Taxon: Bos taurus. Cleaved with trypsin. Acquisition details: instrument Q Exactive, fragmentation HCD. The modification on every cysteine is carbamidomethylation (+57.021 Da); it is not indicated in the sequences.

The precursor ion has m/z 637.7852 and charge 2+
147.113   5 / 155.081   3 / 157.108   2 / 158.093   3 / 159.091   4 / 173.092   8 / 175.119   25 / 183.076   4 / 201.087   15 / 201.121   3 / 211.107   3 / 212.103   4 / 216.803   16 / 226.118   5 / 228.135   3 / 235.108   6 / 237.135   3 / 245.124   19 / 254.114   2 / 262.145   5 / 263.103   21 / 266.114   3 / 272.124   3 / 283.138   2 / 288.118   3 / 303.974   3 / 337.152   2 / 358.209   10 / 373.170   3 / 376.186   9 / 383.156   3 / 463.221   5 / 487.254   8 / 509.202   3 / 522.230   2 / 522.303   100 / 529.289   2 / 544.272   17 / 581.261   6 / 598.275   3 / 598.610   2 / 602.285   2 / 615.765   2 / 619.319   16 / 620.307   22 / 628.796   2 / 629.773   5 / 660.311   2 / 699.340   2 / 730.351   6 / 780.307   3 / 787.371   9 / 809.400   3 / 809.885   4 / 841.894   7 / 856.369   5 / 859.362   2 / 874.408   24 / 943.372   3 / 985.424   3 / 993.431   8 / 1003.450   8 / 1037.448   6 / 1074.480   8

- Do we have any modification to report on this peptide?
  Negative.

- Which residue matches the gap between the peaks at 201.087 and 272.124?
  Delta = 71.037; match: alanine (A) (residue mass 71.037).

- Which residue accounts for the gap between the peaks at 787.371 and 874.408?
  Here the gap is 87.037, a match for serine (S) with its residue mass of 87.032.

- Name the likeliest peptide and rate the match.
  EAAESGWGPQDK (firm, 99%)

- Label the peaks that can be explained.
  y8+ (874.408) | y5+ (544.272) | b2+ (201.087) | y7+ (787.371) | y10+ (1074.480) | a2+ (173.092) | y4+ (487.254) | y9+ (1003.450) | y6+ (730.351) | y1+ (147.113) | immonium W (159.091) | b2-H2O+ (183.076) | int. AES (288.118) | b3+ (272.124) | y3-NH3+ (373.170) | b4-H2O+ (383.156) | int. GPQ (283.138) | b3-H2O+ (254.114)

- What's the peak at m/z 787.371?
  The signal at m/z 787.371 is annotated y7+: the last 7 residues (GWGPQDK), charge 1+.

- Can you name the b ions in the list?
  b2 and b3.